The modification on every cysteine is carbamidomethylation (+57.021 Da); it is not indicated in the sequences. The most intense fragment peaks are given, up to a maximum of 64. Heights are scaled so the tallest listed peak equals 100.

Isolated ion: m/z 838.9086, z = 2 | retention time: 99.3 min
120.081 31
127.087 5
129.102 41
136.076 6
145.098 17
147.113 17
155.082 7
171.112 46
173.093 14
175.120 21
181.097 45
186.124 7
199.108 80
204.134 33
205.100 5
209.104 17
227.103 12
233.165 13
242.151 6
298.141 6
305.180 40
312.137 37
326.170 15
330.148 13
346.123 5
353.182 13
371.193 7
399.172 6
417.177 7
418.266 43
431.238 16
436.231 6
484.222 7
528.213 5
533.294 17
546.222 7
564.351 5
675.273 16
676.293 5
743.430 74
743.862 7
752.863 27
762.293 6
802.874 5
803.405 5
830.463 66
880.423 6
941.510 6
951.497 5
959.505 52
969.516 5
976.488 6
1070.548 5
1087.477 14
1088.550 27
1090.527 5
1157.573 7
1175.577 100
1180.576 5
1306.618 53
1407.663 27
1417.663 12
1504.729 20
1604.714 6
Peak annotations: y1 +K at 147.113, y2 +G at 204.134, y3 +T at 305.180, y4 +L at 418.266, y5 +D at 533.294, y7 +PL at 743.430, y8 +S at 830.463, y9 +E at 959.505, y10 +E at 1088.550, y11 +S at 1175.577, y12 +M at 1306.618, y13 +T at 1407.663, y14 +P at 1504.729, y14++ at 752.863, b2 +AT at 173.093, b4 +PT at 371.193, y1-H2O at 129.102, y2-H2O at 186.124, y11-H2O at 1157.573, y14-H2O++ at 743.862, b2-H2O at 155.082, b4-H2O at 353.182, b5-H2O at 484.222, a2 at 145.098, a3 at 242.151, int(TP-CO) at 171.112, int(TP-H2O) at 181.097, int(TP) at 199.108, int(PTM-H2O) at 312.137, int(PLD) at 326.170, int(PTM) at 330.148, int(SEE) at 346.123, int(PTMS) at 417.177, int(PTMSE) at 546.222
Proposed peptide: ATPTMSEESPLDLTGK
Probability correct: 0.99
Not ruled out: none close
Mods: none
Calculated mass: 1675.7975 Da
From protein: Signal-induced proliferation-associated 1-like protein 3 (Sipa1l3, G3X9J0)
Protein positions: 1697-1712
Species: Mus musculus
Order not fixed by the main ion series: A1-T2, P10-L11

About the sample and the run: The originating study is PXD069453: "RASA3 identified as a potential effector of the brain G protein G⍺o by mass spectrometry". This one is from Mus musculus. The sample: material: whole brain lysate immunoprecipitate; treatment: control IgG IP; extract: gel plug in-gel tryptic digest. The proteins had been digested by trypsin. The instrument was Q Exactive Plus, and the fragmentation method was HCD.